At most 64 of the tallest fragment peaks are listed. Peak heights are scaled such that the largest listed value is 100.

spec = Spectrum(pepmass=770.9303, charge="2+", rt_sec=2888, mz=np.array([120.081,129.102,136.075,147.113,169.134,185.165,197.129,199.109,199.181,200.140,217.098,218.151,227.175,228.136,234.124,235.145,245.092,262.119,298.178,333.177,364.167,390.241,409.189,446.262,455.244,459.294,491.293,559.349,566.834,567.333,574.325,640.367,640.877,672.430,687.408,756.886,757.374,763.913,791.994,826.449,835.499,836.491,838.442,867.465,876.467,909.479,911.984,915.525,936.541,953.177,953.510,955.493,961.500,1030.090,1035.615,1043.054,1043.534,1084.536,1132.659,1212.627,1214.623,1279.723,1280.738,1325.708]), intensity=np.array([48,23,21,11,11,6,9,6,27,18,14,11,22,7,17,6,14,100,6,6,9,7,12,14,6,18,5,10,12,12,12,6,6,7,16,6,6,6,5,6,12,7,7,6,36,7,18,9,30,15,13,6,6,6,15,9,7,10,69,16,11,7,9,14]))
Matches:
1) FNFPVTYLIIDAK | very likely, 90%
Elemental formula: C76H113N15O19; Bond coverage: 11 of 12; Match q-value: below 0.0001; Source protein: Thiol:disulfide interchange protein TlpA (Celly_0465, F0R9H8); Protein positions: 116-128; Measured neutral mass: 1539.846 Da; Order not shown by the fragments: F1-N2
Fragment ions: immonium F (120.081), y1-H2O (129.102), immonium Y (136.075), y1 (147.113), internal-PV-CO (169.134), internal-PV (197.129), y2-H2O (200.140), y2 (218.151), a2 (234.124), b2-NH3 (245.092), b2 (262.119), internal-PVT (298.178), y3 (333.177), b3 (409.189), y4 (446.262), y5 (559.349), y10^2+ (566.834), y10^2+ isotope (567.333), internal-PVTYL (574.325), y11^2+ (640.367), y6 (672.430), internal-PVTYLI (687.408), y7 (835.499), y8 (936.541), y9 (1035.615), y10 (1132.659), y11 (1279.723)
Another precursor seems to contribute: LLYVAPESLIKEEYVEFLR, 3+, precursor 771.09. Ions: b2 (227.175), b3 (390.241), y6 (826.449), y7 (955.493), y8 (1084.536), y9 (1212.627), y10 (1325.708)

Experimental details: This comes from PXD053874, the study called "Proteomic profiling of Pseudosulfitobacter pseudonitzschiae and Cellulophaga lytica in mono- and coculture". The study covers Cellulophaga lytica and Pseudosulfitobacter pseudonitzschiae. Sample details: material: cells from agar colonies; medium: RMAR agar (1.2% agar). The protein sample was treated with trypsin for digestion. Recorded with HCD fragmentation (instrument: Orbitrap Exploris 480).